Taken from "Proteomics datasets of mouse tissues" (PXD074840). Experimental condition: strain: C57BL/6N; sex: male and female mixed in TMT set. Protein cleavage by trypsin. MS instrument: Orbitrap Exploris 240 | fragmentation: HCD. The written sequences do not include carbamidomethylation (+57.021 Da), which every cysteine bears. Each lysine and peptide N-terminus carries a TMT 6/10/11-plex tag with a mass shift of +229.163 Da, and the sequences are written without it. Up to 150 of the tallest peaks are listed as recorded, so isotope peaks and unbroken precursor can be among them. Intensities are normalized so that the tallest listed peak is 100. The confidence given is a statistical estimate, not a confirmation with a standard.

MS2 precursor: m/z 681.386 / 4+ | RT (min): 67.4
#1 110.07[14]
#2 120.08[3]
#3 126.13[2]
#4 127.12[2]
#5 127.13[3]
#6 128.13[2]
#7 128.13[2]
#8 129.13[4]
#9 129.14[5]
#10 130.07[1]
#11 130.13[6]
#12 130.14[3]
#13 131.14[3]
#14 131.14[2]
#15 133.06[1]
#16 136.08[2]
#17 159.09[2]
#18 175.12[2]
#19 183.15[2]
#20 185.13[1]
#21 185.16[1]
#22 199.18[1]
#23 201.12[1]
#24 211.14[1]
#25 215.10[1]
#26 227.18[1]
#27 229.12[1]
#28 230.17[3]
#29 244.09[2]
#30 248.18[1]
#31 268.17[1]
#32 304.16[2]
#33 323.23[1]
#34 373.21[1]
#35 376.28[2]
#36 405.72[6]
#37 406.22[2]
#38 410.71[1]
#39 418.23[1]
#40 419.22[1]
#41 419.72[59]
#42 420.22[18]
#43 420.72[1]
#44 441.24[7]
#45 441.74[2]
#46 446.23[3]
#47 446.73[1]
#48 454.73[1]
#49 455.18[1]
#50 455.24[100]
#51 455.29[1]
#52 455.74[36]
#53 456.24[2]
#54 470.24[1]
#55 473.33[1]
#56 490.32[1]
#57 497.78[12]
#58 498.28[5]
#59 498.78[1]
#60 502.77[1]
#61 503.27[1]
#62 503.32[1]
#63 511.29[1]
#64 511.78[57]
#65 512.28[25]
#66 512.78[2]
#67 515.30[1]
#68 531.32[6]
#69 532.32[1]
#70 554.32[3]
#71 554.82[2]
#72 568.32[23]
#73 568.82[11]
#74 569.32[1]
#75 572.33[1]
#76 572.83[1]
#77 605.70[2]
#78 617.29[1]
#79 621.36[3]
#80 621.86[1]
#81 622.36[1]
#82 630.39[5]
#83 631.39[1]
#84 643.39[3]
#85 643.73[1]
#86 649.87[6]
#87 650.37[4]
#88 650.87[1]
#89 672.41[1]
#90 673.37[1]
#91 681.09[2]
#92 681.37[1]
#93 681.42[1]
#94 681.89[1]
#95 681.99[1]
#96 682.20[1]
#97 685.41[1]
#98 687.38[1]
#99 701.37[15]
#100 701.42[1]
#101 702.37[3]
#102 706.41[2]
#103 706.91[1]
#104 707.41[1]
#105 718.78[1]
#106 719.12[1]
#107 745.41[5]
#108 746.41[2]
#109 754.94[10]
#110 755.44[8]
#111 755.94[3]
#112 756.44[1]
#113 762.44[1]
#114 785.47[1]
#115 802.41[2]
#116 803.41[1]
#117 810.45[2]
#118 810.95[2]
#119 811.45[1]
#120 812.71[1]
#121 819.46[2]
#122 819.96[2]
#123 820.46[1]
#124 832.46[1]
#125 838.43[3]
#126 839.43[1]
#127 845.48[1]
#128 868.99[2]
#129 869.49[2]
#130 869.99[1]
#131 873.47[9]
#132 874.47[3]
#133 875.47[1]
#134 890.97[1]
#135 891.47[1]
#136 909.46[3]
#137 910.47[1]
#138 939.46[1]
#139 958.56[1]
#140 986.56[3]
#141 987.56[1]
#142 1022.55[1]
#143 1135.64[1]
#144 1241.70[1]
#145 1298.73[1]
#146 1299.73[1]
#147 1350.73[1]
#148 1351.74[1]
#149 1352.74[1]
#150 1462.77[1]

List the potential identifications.
MGLVDQLVEPLGPGIKSPEER (99%)

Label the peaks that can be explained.
126.13,tag reporter
127.12,tag reporter
127.13,tag reporter
128.13,tag reporter
128.13,tag reporter
129.13,tag reporter
129.14,tag reporter
130.13,tag reporter
130.14,tag reporter
131.14,tag reporter
131.14,tag reporter
175.12,y_1
230.17,tag ion
304.16,y_2
418.23,b_2
503.32,a_3
531.32,b_3
532.32,b_3+i
617.29,y_5
621.36,y_9²⁺
621.86,y_9²⁺+i
622.36,y_9²⁺+2i
630.39,b_4
631.39,b_4+i
649.87,y_10²⁺
650.37,y_10²⁺+i
650.87,y_10²⁺+2i
706.41,y_11²⁺
706.91,y_11²⁺+i
707.41,y_11²⁺+2i
745.41,b_5
746.41,b_5+i
754.94,y_12²⁺
755.44,y_12²⁺+i
755.94,y_12²⁺+2i
756.44,y_12²⁺+3i
810.45,y_13-H2O²⁺
810.95,y_13-H2O²⁺+i
811.45,y_13-H2O²⁺+2i
819.46,y_13²⁺
819.96,y_13²⁺+i
820.46,y_13²⁺+2i
845.48,a_6
868.99,y_14²⁺
869.49,y_14²⁺+i
869.99,y_14²⁺+2i
873.47,b_6
874.47,b_6+i
875.47,b_6+2i
958.56,a_7
986.56,b_7
987.56,b_7+i
1241.70,y_9
1298.73,y_10
1299.73,y_10+i